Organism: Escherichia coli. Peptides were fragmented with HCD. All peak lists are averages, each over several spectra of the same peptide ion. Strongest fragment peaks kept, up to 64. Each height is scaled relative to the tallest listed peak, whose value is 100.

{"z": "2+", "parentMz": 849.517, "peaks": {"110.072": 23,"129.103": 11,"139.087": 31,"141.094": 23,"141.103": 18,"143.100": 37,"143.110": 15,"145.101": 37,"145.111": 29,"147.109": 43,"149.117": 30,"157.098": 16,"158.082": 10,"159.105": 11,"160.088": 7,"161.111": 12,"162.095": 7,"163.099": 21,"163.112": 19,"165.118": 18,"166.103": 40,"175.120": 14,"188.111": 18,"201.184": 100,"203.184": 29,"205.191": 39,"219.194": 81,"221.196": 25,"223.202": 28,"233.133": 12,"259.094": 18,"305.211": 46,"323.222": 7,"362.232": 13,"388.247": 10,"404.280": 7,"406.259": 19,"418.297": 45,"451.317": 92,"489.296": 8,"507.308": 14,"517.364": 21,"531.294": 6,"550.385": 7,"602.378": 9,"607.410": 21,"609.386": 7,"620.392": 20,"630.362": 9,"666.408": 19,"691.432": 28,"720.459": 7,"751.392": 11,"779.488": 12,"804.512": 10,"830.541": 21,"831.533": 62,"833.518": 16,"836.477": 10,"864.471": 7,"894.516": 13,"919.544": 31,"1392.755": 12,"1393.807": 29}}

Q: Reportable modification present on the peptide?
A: Yes, list an iTRAQ 8-plex tag on the N-terminus and an iTRAQ 8-plex tag on K11.

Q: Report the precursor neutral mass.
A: From (m/z − 1.00728) × 2 we get 1697.019 Da.

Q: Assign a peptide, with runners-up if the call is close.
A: [iTRAQ8plex]-TTLAIDIGGTK[iTRAQ8plex], probability 0.99

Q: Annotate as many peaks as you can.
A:
mz,ion
451.32,y1
305.21,tag ion
919.54,b6
691.43,b4
620.39,b3
666.41,y4
406.26,b1
507.31,b2
894.52,y6
779.49,y5
804.51,b5
602.38,b3-H2O
489.30,b2-H2O
609.39,y3

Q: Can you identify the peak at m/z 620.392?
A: m/z 620.392 is assigned as b3, that is, the first 3 residues (TTL), charge 1+.

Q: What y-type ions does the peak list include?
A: y1, y3, y4, y5 and y6.

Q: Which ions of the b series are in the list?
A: b1, b2, b3, b4, b5 and b6.